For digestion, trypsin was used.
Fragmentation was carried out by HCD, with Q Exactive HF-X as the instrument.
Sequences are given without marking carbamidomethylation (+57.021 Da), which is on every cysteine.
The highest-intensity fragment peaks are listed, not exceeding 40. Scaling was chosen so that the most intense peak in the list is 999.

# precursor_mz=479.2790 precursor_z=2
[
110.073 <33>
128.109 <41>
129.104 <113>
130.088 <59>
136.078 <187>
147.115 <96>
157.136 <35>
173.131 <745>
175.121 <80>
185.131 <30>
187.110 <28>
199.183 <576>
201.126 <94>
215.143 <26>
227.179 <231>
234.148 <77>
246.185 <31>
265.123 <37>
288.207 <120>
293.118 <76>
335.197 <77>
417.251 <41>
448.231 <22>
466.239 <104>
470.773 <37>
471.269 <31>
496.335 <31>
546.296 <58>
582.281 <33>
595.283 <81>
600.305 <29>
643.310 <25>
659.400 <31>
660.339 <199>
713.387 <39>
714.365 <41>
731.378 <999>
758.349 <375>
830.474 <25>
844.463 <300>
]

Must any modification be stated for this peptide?
No, none to report.

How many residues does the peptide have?
The peptide is 8 residues long.

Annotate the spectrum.
* 175.12 = y1+ +R
* 288.21 = y2+ +I
* 417.25 = y3+ +E
* 546.30 = y4+ +E
* 660.34 = y5+ +N
* 731.38 = y6+ +A
* 844.46 = y7+ +L
* 227.18 = b2+ +IL
* 643.31 = y5-NH3+
* 199.18 = a2+
* 157.14 = internal-LA-CO
* 185.13 = internal-LA

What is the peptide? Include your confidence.
- ILANEEIR	very strong, 99%
Another precursor seems to contribute: SIYEMTSK (2+), giving y1+ 147.12, b2+ 201.13, y2+ 234.15, y3+ 335.20, y4+ 466.24, y5+ 595.28, y6+ 758.35